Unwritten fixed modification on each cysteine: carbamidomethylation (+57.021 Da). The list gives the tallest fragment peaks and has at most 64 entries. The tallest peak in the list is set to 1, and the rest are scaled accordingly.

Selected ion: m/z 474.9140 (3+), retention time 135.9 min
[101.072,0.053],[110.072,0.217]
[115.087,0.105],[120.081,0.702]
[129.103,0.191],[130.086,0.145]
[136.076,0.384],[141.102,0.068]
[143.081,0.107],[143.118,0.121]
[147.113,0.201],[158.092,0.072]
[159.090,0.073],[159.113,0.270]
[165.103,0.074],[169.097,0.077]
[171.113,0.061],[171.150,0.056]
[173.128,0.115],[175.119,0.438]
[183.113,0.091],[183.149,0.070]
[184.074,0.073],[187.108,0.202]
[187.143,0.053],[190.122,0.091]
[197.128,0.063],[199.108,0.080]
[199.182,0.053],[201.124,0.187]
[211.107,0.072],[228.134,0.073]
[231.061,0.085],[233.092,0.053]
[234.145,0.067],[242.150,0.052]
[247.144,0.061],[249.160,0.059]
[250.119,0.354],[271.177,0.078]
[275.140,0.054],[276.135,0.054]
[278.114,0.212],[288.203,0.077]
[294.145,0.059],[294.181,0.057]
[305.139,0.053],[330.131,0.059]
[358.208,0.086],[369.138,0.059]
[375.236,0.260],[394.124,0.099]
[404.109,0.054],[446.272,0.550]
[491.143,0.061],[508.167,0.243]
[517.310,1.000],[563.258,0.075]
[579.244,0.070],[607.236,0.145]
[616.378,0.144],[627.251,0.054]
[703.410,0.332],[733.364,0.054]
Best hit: NYDDVLSVAASIR (confident, 99%)
Modified residues: none; Molecular formula: C61H99N17O22; Precursor mass error: +3.6 ppm; Intensity explained: 66%; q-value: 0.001; Protein: Purine nucleoside phosphorylase (pnp-1, U4PSA1); Protein positions: 38-50; Taxon: Caenorhabditis elegans; Measured neutral mass: 1421.720 Da; Order taken from the database: N1-Y2
Assigned peaks: 175.119 = y1 +R; 288.203 = y2 +I; 375.236 = y3 +S; 446.272 = y4 +A; 517.310 = y5 +A; 616.378 = y6 +V; 703.410 = y7 +S; 278.114 = b2 +NY; 508.167 = b4 +DD; 607.236 = b5 +V; 158.092 = y1-NH3; 271.177 = y2-NH3; 358.208 = y3-NH3; 491.143 = b4-NH3; 250.119 = a2; 579.244 = a5; 115.087 = AA-CO internal; 143.081 = AA internal; 143.118 = VA-CO internal; 159.113 = SV-CO internal; 169.097 = SV-H2O internal; 171.113 = VA internal; 173.128 = LS-CO internal; 183.113 = LS-H2O internal; 187.108 = SV internal; 201.124 = LS internal; 231.061 = DD internal; 242.150 = VAA internal; 330.131 = DDV internal; 394.124 = YDD internal; 136.076 = imm Y

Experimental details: The study covers Caenorhabditis elegans and Homo sapiens. The enzyme used for digestion was trypsin. Tandem mass spectra were obtained on Q Exactive HF by means of HCD fragmentation.